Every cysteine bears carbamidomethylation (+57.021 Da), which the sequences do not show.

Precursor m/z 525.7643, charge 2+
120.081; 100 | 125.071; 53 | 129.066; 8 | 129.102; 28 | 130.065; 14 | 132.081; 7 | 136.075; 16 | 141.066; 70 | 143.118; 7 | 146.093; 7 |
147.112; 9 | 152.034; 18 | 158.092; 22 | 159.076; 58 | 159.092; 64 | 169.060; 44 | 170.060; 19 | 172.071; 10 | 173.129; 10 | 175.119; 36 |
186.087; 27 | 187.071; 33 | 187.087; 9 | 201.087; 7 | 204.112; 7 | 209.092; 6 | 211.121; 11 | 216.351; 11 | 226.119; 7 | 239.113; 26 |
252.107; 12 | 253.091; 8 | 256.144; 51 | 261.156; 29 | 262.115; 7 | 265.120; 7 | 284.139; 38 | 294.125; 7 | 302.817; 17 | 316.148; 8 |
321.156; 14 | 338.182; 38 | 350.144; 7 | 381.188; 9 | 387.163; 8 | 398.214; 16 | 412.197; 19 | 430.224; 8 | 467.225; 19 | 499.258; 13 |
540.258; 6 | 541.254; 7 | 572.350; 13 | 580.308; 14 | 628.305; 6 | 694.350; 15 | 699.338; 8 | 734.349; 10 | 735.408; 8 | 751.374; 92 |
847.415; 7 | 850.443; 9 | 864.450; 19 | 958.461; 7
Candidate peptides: {"DALGNIEYR": "confident"}
PTMs: none
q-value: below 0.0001
Protein: Autonomous glycyl radical cofactor (grcA, B4F057)
Observed mass: 1049.514 Da
Stretches of unproven order: D1-A2
Matched peaks:
120.081; 100 none | 125.071; 53 none | 129.066; 8 none | 129.102; 28 none | 130.065; 14 none | 132.081; 7 none | 136.075; 16 imm. Y | 141.066; 70 none | 143.118; 7 none | 146.093; 7 none |
147.112; 9 none | 152.034; 18 none | 158.092; 22 y1-NH3 | 159.076; 58 a2 | 159.092; 64 none | 169.060; 44 b2-H2O | 170.060; 19 none | 172.071; 10 none | 173.129; 10 none | 175.119; 36 y1 |
186.087; 27 none | 187.071; 33 b2 | 187.087; 9 none | 201.087; 7 none | 204.112; 7 none | 209.092; 6 none | 211.121; 11 none | 216.351; 11 none | 226.119; 7 none | 239.113; 26 none |
252.107; 12 none | 253.091; 8 none | 256.144; 51 none | 261.156; 29 none | 262.115; 7 none | 265.120; 7 none | 284.139; 38 none | 294.125; 7 none | 302.817; 17 none | 316.148; 8 none |
321.156; 14 y2-NH3 | 338.182; 38 y2 | 350.144; 7 none | 381.188; 9 none | 387.163; 8 none | 398.214; 16 none | 412.197; 19 none | 430.224; 8 none | 467.225; 19 y3 | 499.258; 13 none |
540.258; 6 none | 541.254; 7 none | 572.350; 13 none | 580.308; 14 y4 | 628.305; 6 none | 694.350; 15 y5 | 699.338; 8 none | 734.349; 10 y6-NH3 | 735.408; 8 none | 751.374; 92 y6 |
847.415; 7 none | 850.443; 9 none | 864.450; 19 y7 | 958.461; 7 none
Looks chimeric with: ANPWQQFAETHNK, charge 3, m/z 524.25; its peaks: y1 147.112, b2 186.087, y2 261.156, y3 398.214, y4 499.258, y5 628.305, y6 699.338

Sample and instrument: The study's record names Candida albicans and Proteus mirabilis HI4320. Sample conditions: strain: HI4320; medium: KBM cell culture medium; treatment: none (unconditioned medium); time: 5 h. enzyme=trypsin. Measured on Q Exactive HF.